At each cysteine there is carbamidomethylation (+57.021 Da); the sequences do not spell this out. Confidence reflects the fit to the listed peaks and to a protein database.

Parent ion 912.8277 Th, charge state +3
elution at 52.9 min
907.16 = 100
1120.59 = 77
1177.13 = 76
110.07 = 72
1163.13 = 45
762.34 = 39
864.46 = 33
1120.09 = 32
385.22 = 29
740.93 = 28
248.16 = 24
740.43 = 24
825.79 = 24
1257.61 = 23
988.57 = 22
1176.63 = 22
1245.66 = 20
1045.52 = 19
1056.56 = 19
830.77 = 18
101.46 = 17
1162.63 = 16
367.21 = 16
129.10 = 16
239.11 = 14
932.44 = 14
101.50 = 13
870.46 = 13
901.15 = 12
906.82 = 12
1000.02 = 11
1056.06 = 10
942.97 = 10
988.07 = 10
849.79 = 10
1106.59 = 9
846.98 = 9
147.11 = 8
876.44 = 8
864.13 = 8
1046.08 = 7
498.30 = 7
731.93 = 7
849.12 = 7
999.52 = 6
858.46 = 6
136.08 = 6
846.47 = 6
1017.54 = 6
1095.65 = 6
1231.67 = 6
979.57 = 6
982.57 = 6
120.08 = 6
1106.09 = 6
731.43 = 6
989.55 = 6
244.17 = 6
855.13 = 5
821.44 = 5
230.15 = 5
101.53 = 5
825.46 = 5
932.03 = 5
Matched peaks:
147.11  y1
248.16  y2
385.22  y3
498.30  y4
740.43  y13²⁺
846.47  y15²⁺
988.07  y18²⁺
825.46  y22³⁺
762.34  b6
932.44  b8
1045.52  b9
1257.61  b11
942.97  b17²⁺
999.52  b18²⁺
1056.06  b19²⁺
1120.09  b20²⁺
1176.63  b21²⁺
129.10  y1-H2O
230.15  y2-H2O
367.21  y3-H2O
731.43  y13-H2O²⁺
1017.54  a9
906.82  precursor-H2O³⁺
907.16  precursor-NH3³⁺
239.11  internal-HT
110.07  imm H
120.08  imm F
731.93  y13-H2O²⁺+i
740.93  y13²⁺+i
846.98  y15²⁺+i
988.57  y18²⁺+i
1000.02  b18²⁺+i
1056.56  b19²⁺+i
1120.59  b20²⁺+i
Possible identities:
* FDREVDIGIPDATGRLEILQIHTK	probable
Molecular formula: C121H198N34O38; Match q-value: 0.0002; Source protein: Transitional endoplasmic reticulum ATPase (VCP, P55072); Position in protein: 363-386; Organism: Homo sapiens; Precursor neutral mass: 2735.461 Da; Order not shown by the fragments: F1-D2, R3-D6, I7-G8, P10-D11, A12-E17

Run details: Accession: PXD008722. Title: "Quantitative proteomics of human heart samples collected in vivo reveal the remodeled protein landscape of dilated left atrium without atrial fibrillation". The sample material stems from Homo sapiens. Proteolytic enzyme: trypsin. MS instrument: Q Exactive | fragmentation: HCD.